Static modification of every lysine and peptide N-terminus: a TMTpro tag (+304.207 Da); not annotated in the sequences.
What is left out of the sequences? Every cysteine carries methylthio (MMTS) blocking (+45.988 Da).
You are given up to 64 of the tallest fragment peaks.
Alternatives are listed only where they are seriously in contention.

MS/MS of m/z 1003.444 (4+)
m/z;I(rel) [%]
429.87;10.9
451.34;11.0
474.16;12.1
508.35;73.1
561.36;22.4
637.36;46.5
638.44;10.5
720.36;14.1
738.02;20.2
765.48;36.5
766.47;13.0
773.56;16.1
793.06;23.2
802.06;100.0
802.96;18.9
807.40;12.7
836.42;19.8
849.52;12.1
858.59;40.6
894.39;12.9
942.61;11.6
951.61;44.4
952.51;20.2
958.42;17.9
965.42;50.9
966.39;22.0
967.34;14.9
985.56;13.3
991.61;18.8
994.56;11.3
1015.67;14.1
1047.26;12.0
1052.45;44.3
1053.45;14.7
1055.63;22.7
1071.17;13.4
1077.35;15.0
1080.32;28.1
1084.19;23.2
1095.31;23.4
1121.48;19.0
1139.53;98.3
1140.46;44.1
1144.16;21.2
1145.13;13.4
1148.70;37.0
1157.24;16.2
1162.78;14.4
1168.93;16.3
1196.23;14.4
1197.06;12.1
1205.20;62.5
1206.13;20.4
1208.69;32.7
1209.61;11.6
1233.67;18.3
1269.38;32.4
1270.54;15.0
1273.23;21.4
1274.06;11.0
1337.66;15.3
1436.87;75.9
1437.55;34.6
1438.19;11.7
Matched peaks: 802.06: y13++; 1139.53: b10; 1436.87: y24++; 508.35: y2; 1205.20: b21++; 965.42: b8; 637.36: y3; 951.61: y16++; 1052.45: b9; 1140.46: b10 iso1; 858.59: y14++; 1148.70: b20++; 765.48: y4; 1208.69: y20++; 1269.38: b23++; 1080.32: y18++; 1084.19: b19++; 1055.63: b18++; 966.39: b8 iso1; 1273.23: y21++; 1144.16: y19++; 738.02: y11++; 836.42: y5; 1121.48: b10-H2O; 991.61: b17++; 1233.67: b22++; 773.56: y12++; 1337.66: b12 or y22++; 1053.45: b9 iso1; 1196.23: b21-H2O++; 720.36: b5; 1015.67: y17++; 766.47: y4 iso1; 894.39: b7; 807.40: b6; 994.56: y7; 451.34: y1; 638.44: y3 iso1
Peptide candidates:
1. EGGGDSSASSPTEEEQEQGEIGACSDEGTAQEGK 99%
Modified residues: only the fixed ones; Molecular formula: C146[13C]14H254N40[15N]4O71S2; Theoretical neutral mass: 4009.7410 Da; Backbone bonds with an ion: 23 of 33; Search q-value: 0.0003; Precursor neutral mass: 4009.747 Da

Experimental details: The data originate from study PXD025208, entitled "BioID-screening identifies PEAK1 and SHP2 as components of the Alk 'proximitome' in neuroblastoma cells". The sample under study is from Homo sapiens. Conditions of this sample: strain: neuroblastoma cell line expressing inducible ALK-BirA*; material: cells; extract: streptavidin pull-down of biotinylated proteins. Protein cleavage by trypsin. Mass spectrometer Orbitrap Fusion Lumos, fragmentation CID. Low-resolution MS/MS; allow 0.5 m/z on fragment masses.